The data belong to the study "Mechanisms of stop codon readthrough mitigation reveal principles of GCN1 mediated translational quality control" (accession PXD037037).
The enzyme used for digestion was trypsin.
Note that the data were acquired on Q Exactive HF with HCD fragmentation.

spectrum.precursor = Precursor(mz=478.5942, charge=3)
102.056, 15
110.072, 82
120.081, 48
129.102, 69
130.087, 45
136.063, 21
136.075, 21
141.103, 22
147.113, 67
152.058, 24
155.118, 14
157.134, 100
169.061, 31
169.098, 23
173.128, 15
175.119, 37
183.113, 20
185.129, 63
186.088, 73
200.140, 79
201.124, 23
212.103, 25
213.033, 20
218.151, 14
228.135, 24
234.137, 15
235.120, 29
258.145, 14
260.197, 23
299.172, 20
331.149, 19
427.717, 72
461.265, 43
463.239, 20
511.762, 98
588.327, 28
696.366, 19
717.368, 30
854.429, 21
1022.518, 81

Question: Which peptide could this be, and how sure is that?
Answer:
* IANIPAHEYHIR, 99%

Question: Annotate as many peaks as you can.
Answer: 102.056 -> immonium E, 110.072 -> immonium H, 136.075 -> immonium Y, 141.103 -> int PA-CO, 157.134 -> a2, 169.098 -> int PA, 175.119 -> y1, 185.129 -> b2, 186.088 -> int AN, 200.140 -> int NI-CO, 228.135 -> int NI, 299.172 -> b3, 427.717 -> y6^2+, 463.239 -> y7^2+, 511.762 -> y8^2+, 588.327 -> y4, 717.368 -> y5, 854.429 -> y6, 1022.518 -> y8

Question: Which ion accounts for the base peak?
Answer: m/z 157.134: a2, the first 2 residues (IA), charge 1+, minus CO.

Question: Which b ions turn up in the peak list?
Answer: b2 and b3.